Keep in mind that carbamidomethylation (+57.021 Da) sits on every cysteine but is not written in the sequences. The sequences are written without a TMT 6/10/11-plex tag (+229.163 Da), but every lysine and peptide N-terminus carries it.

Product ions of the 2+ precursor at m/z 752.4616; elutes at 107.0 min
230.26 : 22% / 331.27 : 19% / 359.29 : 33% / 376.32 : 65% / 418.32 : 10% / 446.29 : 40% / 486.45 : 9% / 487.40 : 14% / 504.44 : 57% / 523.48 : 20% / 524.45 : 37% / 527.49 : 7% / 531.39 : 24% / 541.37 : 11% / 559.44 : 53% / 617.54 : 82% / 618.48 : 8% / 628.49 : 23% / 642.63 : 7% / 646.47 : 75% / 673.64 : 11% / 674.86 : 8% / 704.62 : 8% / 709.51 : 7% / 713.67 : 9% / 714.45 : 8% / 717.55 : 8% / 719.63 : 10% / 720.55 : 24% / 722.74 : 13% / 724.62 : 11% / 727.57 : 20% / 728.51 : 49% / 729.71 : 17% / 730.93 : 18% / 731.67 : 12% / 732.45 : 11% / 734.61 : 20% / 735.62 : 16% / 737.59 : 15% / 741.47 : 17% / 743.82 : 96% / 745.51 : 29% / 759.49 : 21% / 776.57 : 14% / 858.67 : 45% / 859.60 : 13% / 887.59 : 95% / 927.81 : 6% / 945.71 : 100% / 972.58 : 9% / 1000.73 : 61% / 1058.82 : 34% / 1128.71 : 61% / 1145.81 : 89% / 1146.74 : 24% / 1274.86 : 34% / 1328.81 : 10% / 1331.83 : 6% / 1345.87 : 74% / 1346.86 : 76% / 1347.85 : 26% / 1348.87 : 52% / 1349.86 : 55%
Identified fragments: 331.27 = a1; 359.29 = b1; 376.32 = y1; 418.32 = a2; 446.29 = b2; 486.45 = y2-H2O; 487.40 = y2-NH3; 504.44 = y2; 531.39 = a3; 541.37 = b3-H2O; 559.44 = b3; 617.54 = y3; 628.49 = b4-H2O; 646.47 = b4; 727.57 = y4-H2O; 741.47 = b5-H2O; 743.82 = p-H2O++; 745.51 = y4; 759.49 = b5; 858.67 = y5; 859.60 = y5 isotope; 887.59 = b6; 927.81 = y6-H2O; 945.71 = y6; 1000.73 = b7; 1058.82 = y7; 1128.71 = b8; 1145.81 = y8; 1146.74 = y8 isotope
Leading candidate: ESLSLQLQK
Probability: 99%
Formula: C61[13C]8H120N14[15N]2O20
Calculated mass: 1502.9074 Da
Precursor error: +0.8 ppm
Matched intensity: 63%
Backbone bonds with an ion: 8 of 8
From protein: Pericentrin (PCNT, O95613)
Location: 1089-1097

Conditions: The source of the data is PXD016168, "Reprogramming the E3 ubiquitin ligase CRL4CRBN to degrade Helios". The sample was obtained from Homo sapiens. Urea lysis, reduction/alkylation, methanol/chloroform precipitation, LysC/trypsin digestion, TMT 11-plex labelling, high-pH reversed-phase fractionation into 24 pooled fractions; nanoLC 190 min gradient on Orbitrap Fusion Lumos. Sample details: run type: fraction series; strain: Jurkat; material: cells; health: T-cell acute lymphoblastic leukemia cell line; time: 4 hours; tmt channels: vehicle (DMSO) x3, ALV1 1 µM, ALV2 1 µM; fraction: 19. Cleavage enzyme: trypsin. Recorded with CID fragmentation (instrument: Orbitrap Fusion Lumos). Fragment masses are of low resolution, good to about 0.5 m/z.